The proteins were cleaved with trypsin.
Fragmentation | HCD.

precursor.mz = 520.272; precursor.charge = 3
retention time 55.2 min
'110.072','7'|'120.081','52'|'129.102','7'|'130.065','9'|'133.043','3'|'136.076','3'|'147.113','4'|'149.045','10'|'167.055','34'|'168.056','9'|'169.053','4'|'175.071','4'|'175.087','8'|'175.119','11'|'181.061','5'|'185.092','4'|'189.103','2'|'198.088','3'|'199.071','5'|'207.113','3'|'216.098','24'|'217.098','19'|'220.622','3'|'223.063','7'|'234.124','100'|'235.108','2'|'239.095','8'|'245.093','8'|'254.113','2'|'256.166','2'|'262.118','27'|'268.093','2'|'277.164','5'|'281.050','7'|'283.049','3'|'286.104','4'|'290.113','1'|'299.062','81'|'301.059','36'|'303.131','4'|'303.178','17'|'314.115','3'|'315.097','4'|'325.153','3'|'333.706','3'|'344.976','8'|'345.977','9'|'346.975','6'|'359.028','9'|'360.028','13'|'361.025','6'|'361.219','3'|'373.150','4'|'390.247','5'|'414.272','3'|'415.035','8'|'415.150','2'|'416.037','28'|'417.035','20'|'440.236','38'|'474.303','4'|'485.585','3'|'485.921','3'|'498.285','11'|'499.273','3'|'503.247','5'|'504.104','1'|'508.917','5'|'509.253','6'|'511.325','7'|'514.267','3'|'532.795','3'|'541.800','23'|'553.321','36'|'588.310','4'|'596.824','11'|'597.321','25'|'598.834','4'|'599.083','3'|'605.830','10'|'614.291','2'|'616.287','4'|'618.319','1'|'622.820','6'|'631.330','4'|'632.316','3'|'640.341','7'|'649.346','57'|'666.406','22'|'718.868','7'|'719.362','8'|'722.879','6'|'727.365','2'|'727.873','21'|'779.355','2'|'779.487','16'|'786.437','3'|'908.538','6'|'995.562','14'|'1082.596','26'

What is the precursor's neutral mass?
Neutral mass: 1557.794 Da; formula: (m/z − 1.00728) × 3.

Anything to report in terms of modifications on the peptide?
The answer is no.

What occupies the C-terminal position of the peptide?
Arginine, i.e. R.

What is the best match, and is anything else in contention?
NFSQSSELLLHQR, probability 99%

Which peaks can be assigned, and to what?
175.119 → y1
303.178 → y2
440.236 → y3
220.622 → y3 2+
553.321 → y4
277.164 → y4 2+
666.406 → y5
333.706 → y5 2+
779.487 → y6
390.247 → y6 2+
908.538 → y7
995.562 → y8
498.285 → y8 2+
1082.596 → y9
541.800 → y9 2+
605.830 → y10 2+
649.346 → y11 2+
722.879 → y12 2+
262.118 → b2
532.795 → y9-H2O 2+
596.824 → y10-H2O 2+
597.321 → y10-NH3 2+
640.341 → y11-H2O 2+
245.093 → b2-NH3
234.124 → a2
514.267 → prec-H2O 3+
175.071 → internal-SS
198.088 → internal-SQ-H2O
207.113 → internal-FS-CO
216.098 → internal-SQ
217.098 → internal-FS-H2O
235.108 → internal-FS
303.131 → internal-SQS
110.072 → immonium H
120.081 → immonium F

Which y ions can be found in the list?
y1, y2, y3, y4, y5, y6, y7, y8, y9, y10, y11 and y12.

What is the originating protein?
Zinc finger protein 239 (ZNF239, Q16600), residues 215 to 227.